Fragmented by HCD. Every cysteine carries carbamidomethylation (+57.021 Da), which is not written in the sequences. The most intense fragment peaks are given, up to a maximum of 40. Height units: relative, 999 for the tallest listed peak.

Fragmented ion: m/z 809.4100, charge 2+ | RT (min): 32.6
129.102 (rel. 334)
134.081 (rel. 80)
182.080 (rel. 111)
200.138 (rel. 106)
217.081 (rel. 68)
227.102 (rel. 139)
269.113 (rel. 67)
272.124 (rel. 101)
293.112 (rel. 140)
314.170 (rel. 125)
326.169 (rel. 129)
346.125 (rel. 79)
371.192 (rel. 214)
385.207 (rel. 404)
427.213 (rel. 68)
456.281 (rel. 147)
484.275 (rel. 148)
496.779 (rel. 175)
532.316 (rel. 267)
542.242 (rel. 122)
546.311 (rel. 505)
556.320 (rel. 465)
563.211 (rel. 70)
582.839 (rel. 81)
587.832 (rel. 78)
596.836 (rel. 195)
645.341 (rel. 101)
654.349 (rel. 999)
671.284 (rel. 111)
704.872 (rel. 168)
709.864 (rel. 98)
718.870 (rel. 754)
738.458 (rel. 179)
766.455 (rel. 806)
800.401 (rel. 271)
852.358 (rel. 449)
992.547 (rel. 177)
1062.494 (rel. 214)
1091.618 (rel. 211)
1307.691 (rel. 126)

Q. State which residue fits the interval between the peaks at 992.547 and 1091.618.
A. The two peaks differ by 99.071; this matches valine (V), residue mass 99.068.

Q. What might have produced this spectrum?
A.
  RSPSKPLPEVTDEY: very high, 99%

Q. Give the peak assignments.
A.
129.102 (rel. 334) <?>
134.081 (rel. 80) <?>
182.080 (rel. 111) <y1>
200.138 (rel. 106) <?>
217.081 (rel. 68) <internal TD>
227.102 (rel. 139) <internal PE>
269.113 (rel. 67) <?>
272.124 (rel. 101) <internal SPS>
293.112 (rel. 140) <y2-18>
314.170 (rel. 125) <?>
326.169 (rel. 129) <internal PEV>
346.125 (rel. 79) <internal TDE>
371.192 (rel. 214) <?>
385.207 (rel. 404) <?>
427.213 (rel. 68) <?>
456.281 (rel. 147) <?>
484.275 (rel. 148) <?>
496.779 (rel. 175) <b9^2>
532.316 (rel. 267) <?>
542.242 (rel. 122) <internal PEVTD>
546.311 (rel. 505) <b10^2>
556.320 (rel. 465) <b5>
563.211 (rel. 70) <?>
582.839 (rel. 81) <?>
587.832 (rel. 78) <b11-18^2>
596.836 (rel. 195) <b11^2>
645.341 (rel. 101) <b12-18^2>
654.349 (rel. 999) <b12^2>
671.284 (rel. 111) <internal PEVTDE>
704.872 (rel. 168) <?>
709.864 (rel. 98) <b13-18^2>
718.870 (rel. 754) <b13^2>
738.458 (rel. 179) <a7>
766.455 (rel. 806) <b7>
800.401 (rel. 271) <prec-18^2>
852.358 (rel. 449) <y7>
992.547 (rel. 177) <b9>
1062.494 (rel. 214) <y9>
1091.618 (rel. 211) <b10>
1307.691 (rel. 126) <b12>

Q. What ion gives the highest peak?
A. That peak, m/z 654.349, is b12^2: the first 12 residues (RSPSKPLPEVTD), charge 2+.

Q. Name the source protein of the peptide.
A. Lupus La protein (SSB, P05455), residues 91 to 104.

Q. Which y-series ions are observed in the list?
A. y1, y7 and y9.

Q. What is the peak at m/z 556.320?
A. m/z 556.320 is b5: the first 5 residues (RSPSK), charge 1+.